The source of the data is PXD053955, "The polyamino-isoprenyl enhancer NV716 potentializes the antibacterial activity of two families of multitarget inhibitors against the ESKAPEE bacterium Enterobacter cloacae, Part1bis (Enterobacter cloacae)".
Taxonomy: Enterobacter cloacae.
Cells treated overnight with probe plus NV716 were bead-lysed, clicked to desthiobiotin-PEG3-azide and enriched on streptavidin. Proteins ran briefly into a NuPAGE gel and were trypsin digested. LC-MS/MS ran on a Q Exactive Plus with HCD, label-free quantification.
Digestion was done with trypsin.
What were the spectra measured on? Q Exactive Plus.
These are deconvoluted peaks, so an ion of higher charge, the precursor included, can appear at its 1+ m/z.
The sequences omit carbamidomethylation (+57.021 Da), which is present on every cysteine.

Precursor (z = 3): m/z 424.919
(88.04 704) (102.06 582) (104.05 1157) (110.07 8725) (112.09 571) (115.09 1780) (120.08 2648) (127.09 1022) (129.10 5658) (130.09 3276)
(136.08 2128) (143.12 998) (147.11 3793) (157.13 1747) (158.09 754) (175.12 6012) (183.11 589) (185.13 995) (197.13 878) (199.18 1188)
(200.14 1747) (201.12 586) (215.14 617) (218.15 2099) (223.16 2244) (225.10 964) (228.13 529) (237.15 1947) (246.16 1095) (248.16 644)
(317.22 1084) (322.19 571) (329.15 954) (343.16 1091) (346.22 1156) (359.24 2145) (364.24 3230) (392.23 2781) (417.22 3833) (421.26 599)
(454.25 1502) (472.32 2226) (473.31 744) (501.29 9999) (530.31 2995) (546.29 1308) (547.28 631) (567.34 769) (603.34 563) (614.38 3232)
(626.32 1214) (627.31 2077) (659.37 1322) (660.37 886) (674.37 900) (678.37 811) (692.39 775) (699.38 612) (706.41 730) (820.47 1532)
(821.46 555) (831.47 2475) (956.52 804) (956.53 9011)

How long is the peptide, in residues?
11 residues long.

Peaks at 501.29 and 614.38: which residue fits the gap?
They sit 113.09 apart, and that matches leucine or isoleucine (L/I) (residue mass 113.08).

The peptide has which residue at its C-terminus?
Lysine, K.

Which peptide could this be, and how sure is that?
* HIIHLINDVAK	almost certain

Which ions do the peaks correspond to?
{"y1": 147.11, "y2": 218.15, "y3": 317.22, "y5": 546.29, "y6": 659.37, "b3": 364.24, "b4": 501.29, "b5": 614.38, "b7++": 421.26, "b8": 956.53, "y1-H2O": 129.10, "y1-NH3": 130.09, "y2-H2O": 200.14, "y2-NH3": 201.12, "b3-H2O": 346.22, "a2": 223.16, "int. IN": 228.13, "int. NDV": 329.15, "int. IND": 343.16, "Imm-D": 88.04, "Imm-H": 110.07}